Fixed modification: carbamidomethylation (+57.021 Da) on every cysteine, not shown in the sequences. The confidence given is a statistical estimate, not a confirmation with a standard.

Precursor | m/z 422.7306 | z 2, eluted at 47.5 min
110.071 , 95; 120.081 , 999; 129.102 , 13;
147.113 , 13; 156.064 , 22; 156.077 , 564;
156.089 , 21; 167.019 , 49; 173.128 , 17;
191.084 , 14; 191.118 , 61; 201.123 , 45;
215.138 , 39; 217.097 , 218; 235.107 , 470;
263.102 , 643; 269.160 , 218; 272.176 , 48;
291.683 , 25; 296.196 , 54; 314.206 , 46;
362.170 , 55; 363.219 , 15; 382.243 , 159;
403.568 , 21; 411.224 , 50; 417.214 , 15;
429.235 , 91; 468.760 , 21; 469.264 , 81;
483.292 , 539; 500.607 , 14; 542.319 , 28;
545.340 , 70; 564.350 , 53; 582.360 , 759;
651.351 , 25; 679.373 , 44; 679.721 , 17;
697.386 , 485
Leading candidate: FDVTLLH
Probability: 99%
Calculated monoisotopic mass: 843.4491 Da
Intensity explained: 87%
Source protein: Advillin (AVIL, O75366)
Protein positions: 372-378
Peaks accounted for: 110.071 (H immonium); 120.081 (F immonium); 156.077 (y1); 173.128 (internal VT-CO); 201.123 (internal VT); 215.138 (internal TL); 235.107 (a2); 263.102 (b2); 269.160 (y2); 291.683 (y5++); 296.196 (internal VTL-H2O); 314.206 (internal VTL); 362.170 (b3); 382.243 (y3); 429.235 (internal DVTL); 483.292 (y4); 564.350 (y5-H2O); 582.360 (y5); 679.373 (y6-H2O); 697.386 (y6)

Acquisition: Sample: Homo sapiens. The data were collected using HCD fragmentation.